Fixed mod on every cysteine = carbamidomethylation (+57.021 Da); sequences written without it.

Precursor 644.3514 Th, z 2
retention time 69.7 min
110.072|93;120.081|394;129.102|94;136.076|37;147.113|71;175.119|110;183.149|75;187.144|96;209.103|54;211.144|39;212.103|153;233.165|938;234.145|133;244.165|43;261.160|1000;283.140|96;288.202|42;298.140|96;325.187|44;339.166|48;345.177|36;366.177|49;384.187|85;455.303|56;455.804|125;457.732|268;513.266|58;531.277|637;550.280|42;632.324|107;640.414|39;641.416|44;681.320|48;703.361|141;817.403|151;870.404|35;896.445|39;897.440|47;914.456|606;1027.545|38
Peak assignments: b2 at 261.160, a2 at 233.165, y5 at 531.277, y9 at 914.456, imm. F at 120.081, y9^2 at 457.732, internal-PN at 212.103, y8 at 817.403, y7 at 703.361, y2 at 234.145, y6 at 632.324, internal-PAE at 298.140, internal-PNA at 283.140, y1-H2O at 129.102, internal-PNAT at 384.187, internal-IP-CO at 183.149, y1 at 147.113, y5-H2O at 513.266, internal-IPN at 325.187, internal-IP at 211.144, y9-H2O at 896.445, y10 at 1027.545, y3-H2O at 345.177
Plausible peptides:
1) FLIPNATPAESK	99%
Mods: none; Calculated mass: 1286.6871 Da; Mass error: +0.9 ppm; Intensity explained: 84%; Backbone bonds with an ion: 8 of 11; Protein's organism: Dicentrarchus labrax; Order taken from the database: F1-L2, P8-E10

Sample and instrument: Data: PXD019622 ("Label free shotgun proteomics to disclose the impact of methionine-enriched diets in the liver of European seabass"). In terms of species, the sample is from Dicentrarchus labrax. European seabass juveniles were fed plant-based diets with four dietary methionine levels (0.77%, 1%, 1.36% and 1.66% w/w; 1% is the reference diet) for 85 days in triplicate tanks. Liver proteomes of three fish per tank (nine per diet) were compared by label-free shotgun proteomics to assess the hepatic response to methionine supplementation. Sample details: material: liver; time: 85 days of feeding. Enzymatic digestion was performed using trypsin. Note that the instrument was Q Exactive.